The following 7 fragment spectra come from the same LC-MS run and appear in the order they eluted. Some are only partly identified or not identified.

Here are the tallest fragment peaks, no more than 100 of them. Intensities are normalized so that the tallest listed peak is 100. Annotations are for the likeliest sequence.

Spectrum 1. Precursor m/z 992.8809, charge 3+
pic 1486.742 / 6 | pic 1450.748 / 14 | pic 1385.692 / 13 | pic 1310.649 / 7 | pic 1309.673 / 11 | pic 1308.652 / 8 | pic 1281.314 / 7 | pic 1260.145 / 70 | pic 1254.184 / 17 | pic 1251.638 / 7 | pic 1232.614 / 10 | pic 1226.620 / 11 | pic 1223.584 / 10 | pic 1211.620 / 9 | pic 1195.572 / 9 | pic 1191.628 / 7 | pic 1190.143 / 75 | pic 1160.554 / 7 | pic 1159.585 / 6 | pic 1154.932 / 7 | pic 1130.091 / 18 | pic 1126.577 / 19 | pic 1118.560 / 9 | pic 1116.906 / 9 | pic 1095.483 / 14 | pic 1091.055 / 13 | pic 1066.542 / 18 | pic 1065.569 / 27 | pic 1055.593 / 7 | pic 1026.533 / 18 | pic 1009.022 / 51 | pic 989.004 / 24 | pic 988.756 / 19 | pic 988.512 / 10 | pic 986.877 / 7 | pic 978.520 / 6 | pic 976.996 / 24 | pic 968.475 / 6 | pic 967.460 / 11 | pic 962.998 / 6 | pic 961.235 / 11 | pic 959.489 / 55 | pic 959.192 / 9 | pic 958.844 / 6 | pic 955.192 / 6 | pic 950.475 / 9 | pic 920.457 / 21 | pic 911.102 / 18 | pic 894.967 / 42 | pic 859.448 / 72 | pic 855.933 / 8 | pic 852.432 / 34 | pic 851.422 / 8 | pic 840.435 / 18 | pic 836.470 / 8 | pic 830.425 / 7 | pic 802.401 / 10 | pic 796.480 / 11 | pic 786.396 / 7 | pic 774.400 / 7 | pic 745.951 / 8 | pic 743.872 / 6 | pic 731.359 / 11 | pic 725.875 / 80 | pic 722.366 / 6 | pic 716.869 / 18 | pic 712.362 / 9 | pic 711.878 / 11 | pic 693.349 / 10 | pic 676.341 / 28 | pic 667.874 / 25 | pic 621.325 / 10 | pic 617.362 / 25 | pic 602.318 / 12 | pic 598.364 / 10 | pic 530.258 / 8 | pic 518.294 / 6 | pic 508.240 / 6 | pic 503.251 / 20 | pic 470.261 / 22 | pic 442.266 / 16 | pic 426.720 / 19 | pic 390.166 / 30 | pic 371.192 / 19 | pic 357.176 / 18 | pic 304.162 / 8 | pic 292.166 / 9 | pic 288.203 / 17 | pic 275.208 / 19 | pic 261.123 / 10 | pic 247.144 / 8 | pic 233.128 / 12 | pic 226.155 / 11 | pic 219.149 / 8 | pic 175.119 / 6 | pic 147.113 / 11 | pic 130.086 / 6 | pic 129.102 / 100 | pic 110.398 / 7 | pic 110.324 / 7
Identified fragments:
* 175.119 = y1+
* 304.162 = y2+
* 530.258 = y4+
* 1160.554 = y10+
* 1385.692 = y12+
* 693.349 = y12++
* 1486.742 = y13+
* 743.872 = y13++
* 1055.593 = y19++
* 1190.143 = y22++
* 1254.184 = y23++
* 955.192 = y27+++
* 371.192 = b4+
* 470.261 = b5+
* 745.951 = b15++
* 796.480 = b16++
* 442.266 = a5+
* 986.877 = parent-H2O+++
Match: IGAEVKPGDILVGKITPKSETELAPEER
Probability: 90%
Formula: C131H222N34O44
Theoretical neutral mass: 2975.6179 Da
Backbone bonds with an ion: 11 of 27
Protein match: DNA-directed RNA polymerase subunit beta (rpoB, B2UQY2)
Species: Akkermansia muciniphila
Likely co-fragmented peptide: FVPKGGPDGGDGGDGGSVILEVDPHTNDLR [z=3] - b2+ 247.144, y2+ 288.203, y7+ 852.432, y8+ 967.460, y10+ 1195.572, y11+ 1308.652

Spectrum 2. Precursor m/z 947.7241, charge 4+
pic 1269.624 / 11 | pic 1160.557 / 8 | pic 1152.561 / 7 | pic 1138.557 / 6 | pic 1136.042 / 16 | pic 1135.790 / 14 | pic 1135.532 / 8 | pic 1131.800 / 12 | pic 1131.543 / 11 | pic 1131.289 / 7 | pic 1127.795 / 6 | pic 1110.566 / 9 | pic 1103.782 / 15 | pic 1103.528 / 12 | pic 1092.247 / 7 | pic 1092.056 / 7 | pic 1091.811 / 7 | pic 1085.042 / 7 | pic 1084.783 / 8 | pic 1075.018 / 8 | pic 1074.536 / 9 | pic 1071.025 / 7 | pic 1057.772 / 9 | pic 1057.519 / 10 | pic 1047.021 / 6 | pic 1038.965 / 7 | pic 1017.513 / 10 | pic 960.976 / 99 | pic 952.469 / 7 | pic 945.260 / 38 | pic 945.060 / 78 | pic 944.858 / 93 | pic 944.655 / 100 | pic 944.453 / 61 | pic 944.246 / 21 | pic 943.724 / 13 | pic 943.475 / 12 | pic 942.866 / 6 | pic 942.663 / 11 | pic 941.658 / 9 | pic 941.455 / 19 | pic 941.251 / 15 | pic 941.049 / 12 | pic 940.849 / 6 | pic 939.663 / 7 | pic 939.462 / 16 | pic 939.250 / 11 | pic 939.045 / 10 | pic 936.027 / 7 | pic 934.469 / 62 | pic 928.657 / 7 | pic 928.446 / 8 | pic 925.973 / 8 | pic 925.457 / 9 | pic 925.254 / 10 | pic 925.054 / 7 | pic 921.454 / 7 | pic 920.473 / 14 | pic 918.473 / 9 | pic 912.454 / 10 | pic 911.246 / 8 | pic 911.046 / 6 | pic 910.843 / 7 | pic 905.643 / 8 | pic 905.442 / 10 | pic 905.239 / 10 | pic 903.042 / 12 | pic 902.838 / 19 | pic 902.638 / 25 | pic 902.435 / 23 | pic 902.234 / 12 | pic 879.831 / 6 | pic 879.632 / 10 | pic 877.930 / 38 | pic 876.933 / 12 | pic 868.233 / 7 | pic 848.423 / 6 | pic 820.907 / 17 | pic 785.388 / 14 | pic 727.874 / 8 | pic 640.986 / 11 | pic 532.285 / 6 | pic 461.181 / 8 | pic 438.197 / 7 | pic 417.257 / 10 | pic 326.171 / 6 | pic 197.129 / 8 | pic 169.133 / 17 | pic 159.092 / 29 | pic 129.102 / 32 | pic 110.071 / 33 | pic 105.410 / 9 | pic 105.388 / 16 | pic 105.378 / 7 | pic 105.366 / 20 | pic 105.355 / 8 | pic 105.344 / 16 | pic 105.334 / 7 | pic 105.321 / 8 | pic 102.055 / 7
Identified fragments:
* 417.257 = y3+
* 532.285 = y4+
* 918.473 = y7+
* 1269.624 = y10+
* 848.423 = y14++
* 876.933 = y15++
* 912.454 = y16++
* 960.976 = y17++
* 640.986 = y17+++
* 1017.513 = y18++
* 1074.536 = y19++
* 461.181 = b4+
* 727.874 = b13++
* 785.388 = b14++
* 820.907 = b15++
* 877.930 = b16++
* 934.469 = b17++
* 1047.021 = b20++
* 129.102 = y1-H2O+
* 952.469 = y17-NH3++
* 925.457 = b17-H2O++
* 943.475 = parent-NH3++++
* 438.197 = internal PAGPD
* 102.055 = imm. E
* 159.092 = imm. W
* 943.724 = parent-NH3++++ iso1
Match: CKNDKRPEILGAEDANLPAGPDTISYTSWLDNRK
Probability: 90%
Formula: C163H259N47O55S
Theoretical neutral mass: 3786.8635 Da
Backbone bonds with an ion: 13 of 33
Protein match: Prepilin-type N-terminal cleavage/methylation domain-containing protein (Amuc_0563, B2UPC3)
Species: Akkermansia muciniphila

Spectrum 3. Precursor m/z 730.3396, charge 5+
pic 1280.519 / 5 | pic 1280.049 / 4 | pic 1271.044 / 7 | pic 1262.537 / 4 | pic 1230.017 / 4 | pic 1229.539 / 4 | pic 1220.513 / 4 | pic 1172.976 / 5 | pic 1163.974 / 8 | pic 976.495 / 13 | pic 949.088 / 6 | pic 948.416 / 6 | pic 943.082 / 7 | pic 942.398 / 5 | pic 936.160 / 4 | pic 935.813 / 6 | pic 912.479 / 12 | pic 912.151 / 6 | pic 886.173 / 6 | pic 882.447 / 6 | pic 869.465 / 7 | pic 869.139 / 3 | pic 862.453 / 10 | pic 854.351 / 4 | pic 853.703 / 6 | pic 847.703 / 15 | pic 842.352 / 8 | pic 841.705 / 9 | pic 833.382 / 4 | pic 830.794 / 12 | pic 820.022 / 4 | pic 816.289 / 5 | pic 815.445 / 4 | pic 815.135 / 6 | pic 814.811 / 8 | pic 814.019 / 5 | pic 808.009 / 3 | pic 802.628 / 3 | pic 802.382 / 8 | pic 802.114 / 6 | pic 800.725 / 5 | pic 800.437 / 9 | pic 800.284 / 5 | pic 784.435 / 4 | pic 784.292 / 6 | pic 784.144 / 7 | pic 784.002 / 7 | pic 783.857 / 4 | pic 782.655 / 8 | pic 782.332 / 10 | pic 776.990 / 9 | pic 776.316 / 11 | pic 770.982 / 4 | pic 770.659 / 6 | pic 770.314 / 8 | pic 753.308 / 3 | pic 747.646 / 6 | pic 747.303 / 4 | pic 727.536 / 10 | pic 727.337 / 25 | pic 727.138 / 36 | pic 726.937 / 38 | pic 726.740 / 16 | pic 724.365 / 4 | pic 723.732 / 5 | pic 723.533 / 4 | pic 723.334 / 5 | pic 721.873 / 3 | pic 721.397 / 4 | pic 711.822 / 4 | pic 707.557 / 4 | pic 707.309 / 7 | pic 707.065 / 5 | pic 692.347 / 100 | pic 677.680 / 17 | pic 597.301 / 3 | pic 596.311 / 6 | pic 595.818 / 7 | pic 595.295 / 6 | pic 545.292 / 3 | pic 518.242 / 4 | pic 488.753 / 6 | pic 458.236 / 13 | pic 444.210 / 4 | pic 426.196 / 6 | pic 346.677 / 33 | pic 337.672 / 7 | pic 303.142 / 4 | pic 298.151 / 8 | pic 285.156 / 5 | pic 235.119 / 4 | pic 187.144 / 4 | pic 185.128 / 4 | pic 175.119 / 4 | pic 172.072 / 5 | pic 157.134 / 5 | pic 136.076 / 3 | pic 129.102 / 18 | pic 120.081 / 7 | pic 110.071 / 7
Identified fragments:
* 175.119 = y1+
* 458.236 = y4+
* 595.295 = y5+
* 298.151 = y5++
* 692.347 = y6+
* 346.677 = y6++
* 862.453 = y8+
* 976.495 = y9+
* 488.753 = y9++
* 545.292 = y10++
* 595.818 = y11++
* 444.210 = b4+
* 753.308 = b20+++
* 1172.976 = b21++
* 782.332 = b21+++
* 820.022 = b22+++
* 1280.049 = b23++
* 853.703 = b23+++
* 948.416 = b26+++
* 337.672 = y6-H2O++
* 426.196 = b4-H2O+
* 518.242 = b9-H2O++
* 1163.974 = b21-H2O++
* 1220.513 = b22-H2O++
* 1271.044 = b23-H2O++
* 726.740 = parent-H2O^5
* 726.937 = parent-NH3^5
* 172.072 = internal NG
* 235.119 = internal PH
* 285.156 = internal ING
* 110.071 = imm. H
* 120.081 = imm. F
* 727.138 = parent-NH3^5 iso1
* 727.337 = parent-NH3^5 iso2
* 727.536 = parent-NH3^5 iso3
Match: EGKEPIHFDHDCREGICGMCSLTINGIPHGPER
Probability: 90%
Formula: C153H239N47O49S4
Theoretical neutral mass: 3646.6538 Da
Backbone bonds with an ion: 12 of 32
Protein match: 4Fe-4S ferredoxin iron-sulfur binding domain protein (Amuc_0984, B2UQS8)
Species: Akkermansia muciniphila

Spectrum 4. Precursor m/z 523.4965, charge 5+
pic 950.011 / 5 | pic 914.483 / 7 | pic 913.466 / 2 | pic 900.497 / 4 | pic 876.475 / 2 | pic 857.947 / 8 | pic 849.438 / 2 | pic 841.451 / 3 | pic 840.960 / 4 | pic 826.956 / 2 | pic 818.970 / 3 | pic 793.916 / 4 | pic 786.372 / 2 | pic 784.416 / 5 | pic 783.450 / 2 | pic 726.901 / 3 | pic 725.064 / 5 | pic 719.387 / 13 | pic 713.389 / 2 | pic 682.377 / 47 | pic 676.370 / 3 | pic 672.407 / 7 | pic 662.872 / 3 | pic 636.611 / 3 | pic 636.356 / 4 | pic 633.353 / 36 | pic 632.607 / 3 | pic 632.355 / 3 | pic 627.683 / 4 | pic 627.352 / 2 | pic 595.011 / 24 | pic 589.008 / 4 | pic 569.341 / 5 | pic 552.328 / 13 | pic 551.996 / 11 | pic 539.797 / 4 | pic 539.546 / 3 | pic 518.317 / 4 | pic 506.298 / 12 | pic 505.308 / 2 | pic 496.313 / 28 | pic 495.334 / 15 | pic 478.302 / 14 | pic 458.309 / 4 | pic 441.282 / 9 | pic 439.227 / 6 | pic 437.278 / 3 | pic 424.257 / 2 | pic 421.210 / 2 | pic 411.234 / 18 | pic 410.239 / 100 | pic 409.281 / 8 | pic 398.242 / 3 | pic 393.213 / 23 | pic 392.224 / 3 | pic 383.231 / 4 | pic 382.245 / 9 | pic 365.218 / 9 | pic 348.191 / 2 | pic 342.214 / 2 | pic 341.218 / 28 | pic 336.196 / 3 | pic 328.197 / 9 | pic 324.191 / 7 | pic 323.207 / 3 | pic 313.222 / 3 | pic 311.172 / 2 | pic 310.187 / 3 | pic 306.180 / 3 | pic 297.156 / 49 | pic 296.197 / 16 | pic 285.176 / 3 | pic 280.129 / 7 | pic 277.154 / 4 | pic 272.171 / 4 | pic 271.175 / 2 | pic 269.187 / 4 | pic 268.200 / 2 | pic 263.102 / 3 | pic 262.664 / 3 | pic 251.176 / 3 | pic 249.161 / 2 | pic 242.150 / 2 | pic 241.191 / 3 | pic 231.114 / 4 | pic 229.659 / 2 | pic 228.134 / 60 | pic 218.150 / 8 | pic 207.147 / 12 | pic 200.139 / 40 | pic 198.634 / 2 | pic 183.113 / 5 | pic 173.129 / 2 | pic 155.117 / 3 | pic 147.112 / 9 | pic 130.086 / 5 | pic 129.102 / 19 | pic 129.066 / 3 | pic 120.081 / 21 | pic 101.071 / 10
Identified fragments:
* 147.112 = y1+
* 218.150 = y2+
* 518.317 = y14+++
* 551.996 = y15+++
* 595.011 = y16+++
* 633.353 = y17+++
* 682.377 = y18+++
* 725.064 = y19+++
* 200.139 = b2+
* 328.197 = b3+
* 441.282 = b4+
* 569.341 = b5+
* 285.176 = b5++
* 129.102 = y1-H2O+
* 130.086 = y1-NH3+
* 313.222 = y3-H2O+
* 183.113 = b2-NH3+
* 310.187 = b3-H2O+
* 311.172 = b3-NH3+
* 424.257 = b4-NH3+
* 101.071 = imm. Q
* 120.081 = imm. F
* 552.328 = y15+++ iso1
Match: AKQIQFDETARQALLRGVEQIAK
Probability: 90%
Formula: C114H193N35O35
Theoretical neutral mass: 2612.4398 Da
Backbone bonds with an ion: 10 of 22
Protein match: Chaperonin GroEL (groEL, B2UKV8)
Species: Akkermansia muciniphila

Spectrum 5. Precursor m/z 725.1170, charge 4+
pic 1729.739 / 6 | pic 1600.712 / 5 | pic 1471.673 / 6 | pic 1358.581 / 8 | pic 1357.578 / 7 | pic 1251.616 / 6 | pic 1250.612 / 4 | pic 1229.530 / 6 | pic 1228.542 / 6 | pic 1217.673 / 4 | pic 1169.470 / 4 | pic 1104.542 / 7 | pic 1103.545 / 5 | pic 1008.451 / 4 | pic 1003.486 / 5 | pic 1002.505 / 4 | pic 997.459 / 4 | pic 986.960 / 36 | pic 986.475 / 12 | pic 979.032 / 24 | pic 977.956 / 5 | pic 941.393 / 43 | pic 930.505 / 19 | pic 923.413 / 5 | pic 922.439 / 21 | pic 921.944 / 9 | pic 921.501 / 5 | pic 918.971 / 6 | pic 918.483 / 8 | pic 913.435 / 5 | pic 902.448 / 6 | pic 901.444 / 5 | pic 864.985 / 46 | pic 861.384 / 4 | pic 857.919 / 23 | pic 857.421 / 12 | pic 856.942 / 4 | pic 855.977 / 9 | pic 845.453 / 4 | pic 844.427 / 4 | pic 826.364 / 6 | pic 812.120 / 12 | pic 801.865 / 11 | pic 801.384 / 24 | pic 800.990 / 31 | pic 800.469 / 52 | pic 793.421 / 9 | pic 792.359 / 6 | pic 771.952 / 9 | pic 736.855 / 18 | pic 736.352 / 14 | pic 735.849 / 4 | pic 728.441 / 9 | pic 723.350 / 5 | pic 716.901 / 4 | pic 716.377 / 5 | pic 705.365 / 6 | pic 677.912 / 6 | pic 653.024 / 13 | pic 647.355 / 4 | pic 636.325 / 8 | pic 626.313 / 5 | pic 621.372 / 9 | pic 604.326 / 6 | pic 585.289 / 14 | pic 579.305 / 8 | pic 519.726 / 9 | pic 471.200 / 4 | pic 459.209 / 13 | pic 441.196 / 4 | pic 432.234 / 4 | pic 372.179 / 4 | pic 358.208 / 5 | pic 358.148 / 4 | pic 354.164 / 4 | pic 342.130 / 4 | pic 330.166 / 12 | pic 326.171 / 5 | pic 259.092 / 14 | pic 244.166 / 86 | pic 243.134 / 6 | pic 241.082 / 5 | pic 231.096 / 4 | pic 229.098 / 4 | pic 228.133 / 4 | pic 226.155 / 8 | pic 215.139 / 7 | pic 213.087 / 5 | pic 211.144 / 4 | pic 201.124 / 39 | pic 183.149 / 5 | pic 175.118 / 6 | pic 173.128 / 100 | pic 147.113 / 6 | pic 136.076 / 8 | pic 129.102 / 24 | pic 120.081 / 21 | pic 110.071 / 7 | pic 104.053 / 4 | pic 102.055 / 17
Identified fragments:
* 175.118 = y1+
* 621.372 = y10++
* 677.912 = y11++
* 728.441 = y12++
* 771.952 = y13++
* 800.469 = y14++
* 864.985 = y15++
* 930.505 = y16++
* 979.032 = y17++
* 653.024 = y17+++
* 432.234 = b4+
* 579.305 = b5+
* 636.325 = b6+
* 723.350 = b7+
* 826.364 = b8+
* 941.393 = b9+
* 471.200 = b9++
* 519.726 = b10++
* 855.977 = y15-H2O++
* 921.501 = y16-H2O++
* 102.055 = imm. E
* 104.053 = imm. M
* 120.081 = imm. F
Match: RAFGFGSCDPMEGSTIIINAEKLERR
Probability: 99%
Formula: C124H201N37O39S2
Theoretical neutral mass: 2896.4324 Da
Backbone bonds with an ion: 14 of 25
Likely co-fragmented peptide: SLEEIEGYFTTGKMPEDPK [z=3] - y1+ 147.113, b2+ 201.124, y2+ 244.166, b3+ 330.166, b4+ 459.209, y5+ 585.289, y7+ 844.427, y8+ 901.444, y10+ 1103.545, y11+ 1250.612

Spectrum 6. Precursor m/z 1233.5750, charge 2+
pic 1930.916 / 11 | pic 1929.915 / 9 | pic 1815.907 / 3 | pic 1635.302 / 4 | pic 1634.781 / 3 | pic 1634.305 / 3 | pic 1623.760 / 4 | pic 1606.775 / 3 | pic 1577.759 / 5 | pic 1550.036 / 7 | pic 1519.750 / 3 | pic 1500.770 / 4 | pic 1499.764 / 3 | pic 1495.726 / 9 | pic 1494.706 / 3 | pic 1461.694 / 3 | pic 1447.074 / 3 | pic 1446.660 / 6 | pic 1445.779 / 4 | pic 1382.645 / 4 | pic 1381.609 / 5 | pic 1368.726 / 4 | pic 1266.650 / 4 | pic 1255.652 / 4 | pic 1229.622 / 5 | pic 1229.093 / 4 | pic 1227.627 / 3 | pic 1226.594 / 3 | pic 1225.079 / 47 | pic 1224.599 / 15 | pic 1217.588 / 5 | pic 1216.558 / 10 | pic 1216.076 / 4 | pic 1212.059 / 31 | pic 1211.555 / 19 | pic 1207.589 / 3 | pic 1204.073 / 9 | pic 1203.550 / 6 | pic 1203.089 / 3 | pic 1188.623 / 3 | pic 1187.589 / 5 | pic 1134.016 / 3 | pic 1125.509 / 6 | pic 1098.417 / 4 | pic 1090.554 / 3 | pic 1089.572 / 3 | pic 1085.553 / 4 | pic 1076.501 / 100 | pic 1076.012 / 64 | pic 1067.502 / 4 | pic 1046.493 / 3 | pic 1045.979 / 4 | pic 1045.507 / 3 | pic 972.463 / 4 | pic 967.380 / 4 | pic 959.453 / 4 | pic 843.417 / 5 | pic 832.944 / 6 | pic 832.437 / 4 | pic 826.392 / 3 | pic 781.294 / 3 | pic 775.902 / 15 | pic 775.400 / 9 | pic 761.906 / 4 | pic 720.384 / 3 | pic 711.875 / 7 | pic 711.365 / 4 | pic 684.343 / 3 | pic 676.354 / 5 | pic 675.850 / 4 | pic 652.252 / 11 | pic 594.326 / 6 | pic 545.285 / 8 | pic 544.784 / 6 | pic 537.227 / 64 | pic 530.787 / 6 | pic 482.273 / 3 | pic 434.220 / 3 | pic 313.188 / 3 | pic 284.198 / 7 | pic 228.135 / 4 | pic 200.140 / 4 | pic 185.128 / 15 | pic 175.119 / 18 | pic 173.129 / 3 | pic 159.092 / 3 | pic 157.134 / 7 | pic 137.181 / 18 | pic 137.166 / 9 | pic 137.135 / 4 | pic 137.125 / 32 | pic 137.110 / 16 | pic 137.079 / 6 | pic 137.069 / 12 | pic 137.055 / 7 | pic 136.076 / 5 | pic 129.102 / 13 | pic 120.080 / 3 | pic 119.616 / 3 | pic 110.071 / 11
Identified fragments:
* 175.119 = y1+
* 434.220 = y4+
* 537.227 = y5+
* 652.252 = y6+
* 781.294 = y7+
* 967.380 = y8+
* 1098.417 = y9+
* 1381.609 = y12+
* 1494.706 = y13+
* 1623.760 = y14+
* 1076.012 = y18++
* 843.417 = b7+
* 972.463 = b8+
* 1085.553 = b9+
* 1255.652 = b11+
* 1368.726 = b12+
* 1499.764 = b13+
* 1929.915 = b16+
* 1067.502 = y18-NH3++
* 826.392 = b7-NH3+
* 675.850 = b12-H2O++
* 676.354 = b12-NH3++
* 173.129 = a2+
* 1225.079 = parent-NH3++
* 284.198 = internal LGL
* 110.071 = imm. H
* 120.080 = imm. F
* 159.092 = imm. W
* 1500.770 = b13+ iso1
* 1930.916 = b16+ iso1
Match: TVDSFHRELGLIMWEDCGMAR
Probability: 99%
Formula: C106H164N30O32S3
Theoretical neutral mass: 2465.1290 Da
Backbone bonds with an ion: 12 of 20
Protein match: succinate dehydrogenase (Amuc_0985, B2UQS9)
Species: Akkermansia muciniphila

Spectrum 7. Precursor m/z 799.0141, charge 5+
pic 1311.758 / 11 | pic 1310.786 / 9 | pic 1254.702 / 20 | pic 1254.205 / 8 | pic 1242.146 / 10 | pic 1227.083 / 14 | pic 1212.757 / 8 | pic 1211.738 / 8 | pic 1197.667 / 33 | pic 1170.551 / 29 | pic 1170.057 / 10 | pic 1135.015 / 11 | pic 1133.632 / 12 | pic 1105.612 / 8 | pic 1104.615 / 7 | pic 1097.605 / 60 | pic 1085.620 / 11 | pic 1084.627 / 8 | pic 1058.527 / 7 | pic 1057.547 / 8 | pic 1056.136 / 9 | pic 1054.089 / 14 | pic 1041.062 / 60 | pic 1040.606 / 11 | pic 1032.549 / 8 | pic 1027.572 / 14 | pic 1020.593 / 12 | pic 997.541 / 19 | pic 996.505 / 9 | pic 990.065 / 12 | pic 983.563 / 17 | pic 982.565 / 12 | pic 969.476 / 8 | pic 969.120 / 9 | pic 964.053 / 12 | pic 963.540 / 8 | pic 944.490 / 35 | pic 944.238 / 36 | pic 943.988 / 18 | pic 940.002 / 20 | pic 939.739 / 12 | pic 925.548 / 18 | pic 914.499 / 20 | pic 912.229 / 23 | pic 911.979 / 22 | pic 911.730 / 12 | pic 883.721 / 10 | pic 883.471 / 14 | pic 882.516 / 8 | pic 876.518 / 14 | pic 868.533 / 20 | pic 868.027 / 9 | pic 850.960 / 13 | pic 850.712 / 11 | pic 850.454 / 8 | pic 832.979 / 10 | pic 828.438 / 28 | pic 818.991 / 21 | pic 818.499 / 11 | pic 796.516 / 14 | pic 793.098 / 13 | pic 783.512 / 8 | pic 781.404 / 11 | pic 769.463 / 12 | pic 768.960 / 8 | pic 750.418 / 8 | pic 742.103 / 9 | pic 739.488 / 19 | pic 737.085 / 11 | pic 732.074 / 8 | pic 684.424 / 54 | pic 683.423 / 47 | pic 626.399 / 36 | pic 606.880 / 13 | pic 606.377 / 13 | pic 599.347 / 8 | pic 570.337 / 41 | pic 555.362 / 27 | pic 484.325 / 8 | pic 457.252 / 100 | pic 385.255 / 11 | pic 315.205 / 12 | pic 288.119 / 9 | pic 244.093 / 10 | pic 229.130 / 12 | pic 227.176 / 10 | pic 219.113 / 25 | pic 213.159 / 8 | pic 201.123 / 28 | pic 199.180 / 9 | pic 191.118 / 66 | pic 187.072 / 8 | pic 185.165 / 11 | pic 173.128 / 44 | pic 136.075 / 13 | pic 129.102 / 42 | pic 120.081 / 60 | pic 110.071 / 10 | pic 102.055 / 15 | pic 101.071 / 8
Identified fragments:
* 315.205 = y3+
* 914.499 = y8+
* 1027.572 = y9+
* 1197.667 = y11+
* 599.347 = y11++
* 1310.786 = y12+
* 1057.547 = y20++
* 1242.146 = y24++
* 828.438 = y24+++
* 219.113 = b2+
* 129.102 = y1-H2O+
* 201.123 = y2-NH3+
* 191.118 = a2+
* 102.055 = imm. E
* 120.081 = imm. F
* 136.075 = imm. Y
Match: AFENMLNNAKVYLPSGKDAEGNMSVLGILNLDKEPAK
Probability: 60%
Other candidates: none of these (40%)
Likely co-fragmented peptide: IVEYGEADKVFSSPSHEYTQALLAAVPRL [z=4] - b2+ 213.159, y3+ 385.255, y4+ 484.325, y5+ 555.362, y6+ 626.399, y7+ 739.488

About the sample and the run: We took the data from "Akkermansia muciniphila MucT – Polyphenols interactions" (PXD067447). This one is from Akkermansia muciniphila ATCC BAA-835. Conditions of this sample: strain: MucT (ATCC BAA-835); material: cells; medium: basal medium; treatment: vehicle control; time: 21 h. Digested with trypsin. Fragmentation was carried out by HCD, with Orbitrap Exploris 480 as the instrument.